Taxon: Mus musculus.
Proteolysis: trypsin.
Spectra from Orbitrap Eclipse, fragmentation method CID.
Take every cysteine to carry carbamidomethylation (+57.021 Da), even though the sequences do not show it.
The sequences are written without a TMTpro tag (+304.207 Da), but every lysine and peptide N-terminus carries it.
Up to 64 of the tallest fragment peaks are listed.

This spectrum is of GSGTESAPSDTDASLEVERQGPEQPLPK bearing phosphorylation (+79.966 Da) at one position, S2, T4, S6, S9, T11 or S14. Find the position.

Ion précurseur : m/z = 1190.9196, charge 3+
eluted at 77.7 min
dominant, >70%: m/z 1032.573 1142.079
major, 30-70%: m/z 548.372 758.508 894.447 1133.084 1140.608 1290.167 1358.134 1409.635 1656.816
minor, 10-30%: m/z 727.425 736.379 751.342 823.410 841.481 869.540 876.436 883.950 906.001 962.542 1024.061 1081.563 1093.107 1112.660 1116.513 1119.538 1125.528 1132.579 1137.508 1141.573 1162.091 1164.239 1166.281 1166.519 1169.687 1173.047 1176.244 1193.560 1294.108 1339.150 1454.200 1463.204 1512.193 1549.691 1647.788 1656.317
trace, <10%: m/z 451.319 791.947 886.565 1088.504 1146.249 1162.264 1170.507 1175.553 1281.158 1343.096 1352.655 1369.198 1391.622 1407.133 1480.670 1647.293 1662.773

Assigned site S14: GSGTESAPSDTDAS(ph)LEVERQGPEQPLPK. Supporting ion data: y16++ at 1081.563, b12 at 1409.635 and b13 at 1480.670. Fit: S14, not T11. A fit to y16++ at 1081.563, b10 at 1193.560 and b12 at 1409.635 is obtained with S14 and not with S9. The site that agrees with b7 at 894.447, b10 at 1193.560 and b12 at 1409.635 is S14 and not S6.

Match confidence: 0.99
Fragment ions: 451.32 [y1]; 548.37 [y2]; 727.43 [y10++]; 736.38 [b5]; 758.51 [y4]; 791.95 [y11++]; 823.41 [b6]; 841.48 [y12++]; 869.54 [y5-NH3]; 876.44 [b7-H2O]; 886.57 [y5]; 894.45 [b7]; 906.00 [y13++]; 962.54 [y14++]; 1032.57 [y16-H3PO4++]; 1081.56 [y16++]; 1112.66 [y7]; 1137.51 [b19++]; 1140.61 [y18-H3PO4++]; 1169.69 [y8]; 1175.55 [b10-H2O]; 1193.56 [b10]; 1290.17 [y21-H3PO4++]; 1294.11 [b23-H3PO4++]; 1339.15 [y21++]; 1343.10 [b23++]; 1358.13 [b24-H3PO4++]; 1369.20 [y23-H3PO4++]; 1391.62 [b12-H2O]; 1407.13 [b24++]; 1409.64 [b12]; 1463.20 [b26-H3PO4++]; 1480.67 [b13]; 1512.19 [b26++]; 1549.69 [b14-H3PO4]; 1662.77 [b15-H3PO4]